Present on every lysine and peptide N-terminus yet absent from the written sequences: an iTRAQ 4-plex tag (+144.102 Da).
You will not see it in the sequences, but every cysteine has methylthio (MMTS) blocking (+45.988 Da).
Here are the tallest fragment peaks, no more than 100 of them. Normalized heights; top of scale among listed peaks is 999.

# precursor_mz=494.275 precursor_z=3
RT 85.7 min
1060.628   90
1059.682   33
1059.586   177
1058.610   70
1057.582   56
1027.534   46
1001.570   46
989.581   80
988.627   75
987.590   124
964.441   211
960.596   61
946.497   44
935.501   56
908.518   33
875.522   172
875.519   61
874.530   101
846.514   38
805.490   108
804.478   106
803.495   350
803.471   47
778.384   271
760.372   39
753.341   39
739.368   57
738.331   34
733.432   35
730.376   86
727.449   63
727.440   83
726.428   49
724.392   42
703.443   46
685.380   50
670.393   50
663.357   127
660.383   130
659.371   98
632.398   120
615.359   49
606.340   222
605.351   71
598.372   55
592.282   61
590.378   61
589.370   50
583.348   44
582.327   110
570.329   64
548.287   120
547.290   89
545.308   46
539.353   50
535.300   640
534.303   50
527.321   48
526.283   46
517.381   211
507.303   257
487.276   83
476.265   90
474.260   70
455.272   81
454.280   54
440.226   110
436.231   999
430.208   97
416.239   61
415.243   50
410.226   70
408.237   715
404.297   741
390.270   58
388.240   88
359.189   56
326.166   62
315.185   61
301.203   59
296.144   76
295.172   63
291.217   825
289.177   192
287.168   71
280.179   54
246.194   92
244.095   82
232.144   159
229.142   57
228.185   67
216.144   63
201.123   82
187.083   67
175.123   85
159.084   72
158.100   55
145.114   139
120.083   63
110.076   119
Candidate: SGFVAGDADILK
Conf.: 0.99
Modifications: only the fixed ones; Share of listed intensity explained: 47%; Cleavages seen: 10 of 11
Identified fragments: y1+ at 291.217, y2+ at 404.297, y3+ at 517.381, y4+ at 632.398, y5+ at 703.443, b1+ at 232.144, b3+ at 436.231, b4+ at 535.300, b5+ at 606.340, b6+ at 663.357, b7+ at 778.384, b9+ at 964.441, b7-H2O+ at 760.372, a3+ at 408.237, a4+ at 507.303, imm F at 120.083

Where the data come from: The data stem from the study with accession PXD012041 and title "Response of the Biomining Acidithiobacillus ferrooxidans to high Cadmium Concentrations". The biological source of the sample is Acidithiobacillus ferrooxidans ATCC 53993. Recorded for this sample: strain: ATCC 53993; material: cells; itraq mix: control (114), adapted to 100 mM CdSO4 (115), 60 min shock in 75 mM CdSO4 (116). The digestion used trypsin. The peptides were measured on TripleTOF 5600.